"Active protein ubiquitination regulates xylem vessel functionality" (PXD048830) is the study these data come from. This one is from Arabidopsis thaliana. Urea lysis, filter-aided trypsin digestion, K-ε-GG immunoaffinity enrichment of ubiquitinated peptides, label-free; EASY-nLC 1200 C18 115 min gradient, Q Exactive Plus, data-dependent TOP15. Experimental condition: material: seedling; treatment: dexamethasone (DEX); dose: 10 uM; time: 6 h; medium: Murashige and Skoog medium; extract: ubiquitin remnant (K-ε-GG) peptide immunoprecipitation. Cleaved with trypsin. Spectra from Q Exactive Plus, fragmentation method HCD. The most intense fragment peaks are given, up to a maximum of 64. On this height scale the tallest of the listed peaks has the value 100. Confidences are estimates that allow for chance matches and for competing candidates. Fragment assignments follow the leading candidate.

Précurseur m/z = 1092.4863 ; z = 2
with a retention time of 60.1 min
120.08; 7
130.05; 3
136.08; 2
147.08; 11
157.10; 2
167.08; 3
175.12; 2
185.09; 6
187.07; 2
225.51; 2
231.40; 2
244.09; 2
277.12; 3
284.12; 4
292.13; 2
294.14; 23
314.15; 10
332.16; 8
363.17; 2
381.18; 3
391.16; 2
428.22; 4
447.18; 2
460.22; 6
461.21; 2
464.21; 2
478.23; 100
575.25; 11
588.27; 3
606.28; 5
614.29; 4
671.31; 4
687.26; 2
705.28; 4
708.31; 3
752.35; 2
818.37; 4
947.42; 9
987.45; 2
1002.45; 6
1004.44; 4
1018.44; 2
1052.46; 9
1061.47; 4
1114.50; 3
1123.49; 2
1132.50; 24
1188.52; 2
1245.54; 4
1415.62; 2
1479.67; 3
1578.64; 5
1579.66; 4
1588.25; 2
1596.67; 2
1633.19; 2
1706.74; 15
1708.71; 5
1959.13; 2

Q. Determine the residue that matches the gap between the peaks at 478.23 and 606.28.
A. A residue mass of 128.06, that of glutamine (Q), matches the observed gap of 128.05.

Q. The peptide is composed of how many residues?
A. Its length is 21 residues.

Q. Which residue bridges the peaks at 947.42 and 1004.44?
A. The peaks are 57.02 apart, matching glycine (G) with residue mass 57.02.

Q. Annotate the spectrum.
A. 147.08 is y(1) +Q, 294.14 is y(2) +F, 381.18 is y(3) +S, 478.23 is y(4) +P, 606.28 is y(5) +Q, 1052.46 is y(9), 1123.49 is y(10) +A, 1479.67 is y(13) +K[GG]GG, 705.28 is b(8), 947.42 is b(9) +K[GG], 1004.44 is b(10) +G, 1132.50 is b(12) +GA, 1415.62 is b(15) +PAD, 708.31 is b(15)(2+), 1706.74 is b(17) +YQ, 130.05 is y(1)-NH3, 277.12 is y(2)-NH3, 363.17 is y(3)-H2O, 460.22 is y(4)-H2O, 461.21 is y(4)-NH3, 588.27 is y(5)-H2O, 1114.50 is b(12)-H2O, 157.10 is int PS-CO, 167.08 is int PS-H2O, 185.09 is int PS, 187.07 is int GE, 244.09 is int GGE, 284.12 is int PAD, 292.13 is int YQ, 314.15 is int PSF-H2O, 332.16 is int PSF, 391.16 is int GGEF, 428.22 is int K[GG]GGA, 447.18 is int PADY, 575.25 is int PADYQ, 120.08 is immonium F, 136.08 is immonium Y

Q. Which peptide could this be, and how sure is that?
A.
#1 AGGEFGGEK[GG]GGAPADYQPSFQ: 99%

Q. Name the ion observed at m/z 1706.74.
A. Peak m/z 1706.74 -> b(17): the first 17 residues (AGGEFGGEKGGAPADYQ), charge 1+.